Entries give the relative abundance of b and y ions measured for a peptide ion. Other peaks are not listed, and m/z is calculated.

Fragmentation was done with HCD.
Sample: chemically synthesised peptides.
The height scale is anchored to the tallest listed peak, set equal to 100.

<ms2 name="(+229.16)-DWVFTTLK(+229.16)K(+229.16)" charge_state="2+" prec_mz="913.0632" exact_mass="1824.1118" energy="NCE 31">
<masses>345.1971 376.2757 531.2765 630.3448 647.9286 725.4290 733.5336 740.9683 777.4133 846.6177 878.4610 947.6653 1048.7130 1195.7815 1294.8499 1480.9292</masses>
<heights>55 64 39 62 14 24 31 100 42 28 15 26 35 80 24 26</heights>
<ion>"b1+" "y1+" "b2+" "b3+" "y7++" "b8++" "y2+" "y8++" "b4+" "y3+" "b5+" "y4+" "y5+" "y6+" "y7+" "y8+"</ion>
</ms2>

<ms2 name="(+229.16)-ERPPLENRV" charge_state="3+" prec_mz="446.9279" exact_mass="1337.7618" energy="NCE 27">
<masses>258.1606 412.7349 476.2767 517.2729</masses>
<heights>100 100 100 100</heights>
<ion>"b2++" "y7++" "b6++" "y4+"</ion>
</ms2>

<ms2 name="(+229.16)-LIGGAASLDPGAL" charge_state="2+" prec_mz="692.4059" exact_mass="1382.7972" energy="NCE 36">
<masses>132.1019 203.1390 260.1605 343.2543 357.2133 456.3383 472.2402 513.3598 570.3813 641.4184 712.4555 799.4875 912.5716 1027.5985 1181.6727</masses>
<heights>10 13 9 32 100 32 4 11 18 43 41 40 11 91 1</heights>
<ion>"y1+" "y2+" "y3+" "b1+" "y4+" "b2+" "y5+" "b3+" "b4+" "b5+" "b6+" "b7+" "b8+" "b9+" "b11+"</ion>
</ms2>

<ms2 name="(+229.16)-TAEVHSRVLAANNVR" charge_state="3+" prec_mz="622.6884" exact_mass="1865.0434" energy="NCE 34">
<masses>175.1190 505.7827 531.2976 630.3660 644.3475 668.3839 739.9175 757.4315 768.4237 796.9390 846.4731 854.4570 856.4999</masses>
<heights>80 40 40 40 20 80 40 20 20 100 40 40 100</heights>
<ion>"y1+" "b7++" "b3+" "b4+" "y6+" "y12++" "b12++" "y7+" "y14++" "b13++" "b14++" "b6+" "y8+"</ion>
</ms2>

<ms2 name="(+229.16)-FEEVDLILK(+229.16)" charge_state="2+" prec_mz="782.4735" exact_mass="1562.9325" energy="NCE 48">
<masses>376.2757 377.2386 489.3598 506.2812 602.4438 635.3238 715.5280 734.3922 830.5549 849.4192 962.5032 1075.5873</masses>
<heights>51 42 36 53 10 51 9 12 2 100 15 4</heights>
<ion>"y1+" "b1+" "y2+" "b2+" "y3+" "b3+" "y4+" "b4+" "y5+" "b5+" "b6+" "b7+"</ion>
</ms2>

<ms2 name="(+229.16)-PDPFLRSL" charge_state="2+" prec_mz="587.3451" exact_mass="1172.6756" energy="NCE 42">
<masses>132.1019 219.1339 375.2350 442.2499 478.2818 488.3191 521.7978 539.3027 635.3875 686.3711 732.4403 799.4551 847.4672</masses>
<heights>3 5 5 84 4 3 1 11 2 19 100 5 1</heights>
<ion>"y1+" "y2+" "y3+" "b2+" "b6++" "y4+" "b7++" "b3+" "y5+" "b4+" "y6+" "b5+" "y7+"</ion>
</ms2>

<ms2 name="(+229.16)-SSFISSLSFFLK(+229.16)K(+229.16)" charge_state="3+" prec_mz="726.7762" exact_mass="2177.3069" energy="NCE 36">
<masses>317.2022 367.2704 376.2757 404.2343 423.8125 497.3467 551.3027 570.8809 614.3969 664.3867 670.9390 714.4550 733.5336 751.4188 757.9709 814.5130 838.4508 846.6177 888.0472 902.0265 931.5632 951.5349 993.6861 1038.5669 1140.7545 1185.6353 1227.7865 1332.7037 1340.8706 1427.9026 1445.7878 1514.9347</masses>
<heights>21 11 100 20 21 33 42 23 26 41 12 17 34 23 39 31 29 26 21 26 21 20 30 22 21 8 31 12 4 6 5 13</heights>
<ion>"b1+" "y2++" "y1+" "b2+" "y3++" "y4++" "b3+" "y5++" "y6++" "b4+" "y7++" "y8++" "y2+" "b5+" "y9++" "y10++" "b6+" "y3+" "y11++" "b12++" "y12++" "b7+" "y4+" "b8+" "y5+" "b9+" "y6+" "b10+" "y7+" "y8+" "b11+" "y9+"</ion>
</ms2>

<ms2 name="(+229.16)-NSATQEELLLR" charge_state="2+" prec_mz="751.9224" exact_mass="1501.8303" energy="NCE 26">
<masses>175.1190 288.2030 344.2131 401.2871 431.2452 502.2823 514.3712 603.3300 643.4138 731.3885 772.4564 860.4312 900.5149 989.4737 1001.5626 1072.5997 1102.5577 1159.6317 1215.6418 1328.7260</masses>
<heights>100 11 48 10 28 30 58 20 39 31 9 39 9 66 20 16 36 29 31 26</heights>
<ion>"y1+" "y2+" "b1+" "y3+" "b2+" "b3+" "y4+" "b4+" "y5+" "b5+" "y6+" "b6+" "y7+" "b7+" "y8+" "y9+" "b8+" "y10+" "b9+" "b10+"</ion>
</ms2>

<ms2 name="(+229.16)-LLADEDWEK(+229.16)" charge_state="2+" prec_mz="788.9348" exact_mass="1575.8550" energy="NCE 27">
<masses>343.2543 376.2757 456.3383 505.3183 527.3754 642.4024 691.3976 771.4450 806.4246 886.4719 935.4672 1050.4941 1072.5513 1121.5312 1201.5939 1234.6154</masses>
<heights>59 59 46 16 26 70 100 18 20 85 44 18 6 25 16 30</heights>
<ion>"b1+" "y1+" "b2+" "y2+" "b3+" "b4+" "y3+" "b5+" "y4+" "b6+" "y5+" "y6+" "b7+" "y7+" "b8+" "y8+"</ion>
</ms2>

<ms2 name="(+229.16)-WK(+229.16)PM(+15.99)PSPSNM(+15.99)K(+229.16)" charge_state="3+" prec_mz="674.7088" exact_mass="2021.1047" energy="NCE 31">
<masses>376.2757 387.2574 411.2231 416.2495 503.2655 509.3014 523.3112 601.3438 625.3096 637.3541 693.3862 724.3861 750.4077 773.5074 803.9385 821.4388 908.4709 1005.5236 1017.5956 1201.6804 1249.6118</masses>
<heights>12 69 44 19 12 56 6 100 6 6 6 6 6 31 6 62 6 25 12 12 6</heights>
<ion>"y1+" "b2++" "y5++" "b1+" "y7++" "b4++" "y2+" "b6++" "y9++" "y3+" "b8++" "y4+" "b9++" "b2+" "y10++" "y5+" "y6+" "y7+" "b4+" "b6+" "y9+"</ion>
</ms2>

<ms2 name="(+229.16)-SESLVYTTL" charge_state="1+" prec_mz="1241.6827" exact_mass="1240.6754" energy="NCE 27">
<masses>233.1496 317.2022 446.2448 533.2769 646.3609 745.4293 908.4927 1009.5403 1110.5880</masses>
<heights>2 5 18 19 51 100 33 18 4</heights>
<ion>"y2+" "b1+" "b2+" "b3+" "b4+" "b5+" "b6+" "b7+" "b8+"</ion>
</ms2>

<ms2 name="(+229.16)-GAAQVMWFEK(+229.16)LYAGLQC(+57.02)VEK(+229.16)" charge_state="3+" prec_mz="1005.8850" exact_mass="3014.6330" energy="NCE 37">
<masses>120.0811 287.1917 358.2288 376.2757 429.2659 505.3183 557.3245 656.3929 764.4174 787.4333 803.9445 860.4865 884.0156 892.4760 942.0181 977.5367 1062.5815 1126.6188 1133.6187 1206.6340 1296.6819</masses>
<heights>11 10 22 100 29 32 58 43 25 33 52 32 21 15 25 14 57 11 17 12 20</heights>
<ion>"immonium F" "b1+" "b2+" "y1+" "b3+" "y2+" "b4+" "b5+" "y4+" "b6+" "b10++" "b11++" "y11++" "y5+" "b12++" "b13++" "y7+" "b16++" "y8+" "b17++" "y9+"</ion>
</ms2>

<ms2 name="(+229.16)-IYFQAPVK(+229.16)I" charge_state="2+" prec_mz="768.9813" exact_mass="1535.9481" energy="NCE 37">
<masses>343.2543 489.3598 506.3176 588.4282 653.3860 685.4810 703.4340 756.5181 781.4446 852.4817 884.5767 949.5345 1031.6451 1048.6029 1194.7084</masses>
<heights>86 35 48 5 32 100 21 37 55 41 14 6 15 6 19</heights>
<ion>"b1+" "y2+" "b2+" "y3+" "b3+" "y4+" "b8++" "y5+" "b4+" "b5+" "y6+" "b6+" "y7+" "b7+" "y8+"</ion>
</ms2>

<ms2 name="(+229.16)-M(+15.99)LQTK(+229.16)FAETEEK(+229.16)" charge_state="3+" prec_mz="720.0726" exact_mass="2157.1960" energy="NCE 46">
<masses>376.2757 377.2056 505.3183 612.3647 618.3483 634.3609 719.3959 720.4109 735.4086 770.9348 834.9641 864.4512 891.5061 935.4883 1076.6538 1082.5568 1782.0049</masses>
<heights>100 19 61 3 3 37 3 35 48 11 4 29 8 40 3 26 3</heights>
<ion>"y1+" "b1+" "y2+" "b6++" "b3+" "y3+" "b4+" "y8++" "y4+" "y9++" "y10++" "y5+" "y11++" "y6+" "b5+" "y7+" "y11+"</ion>
</ms2>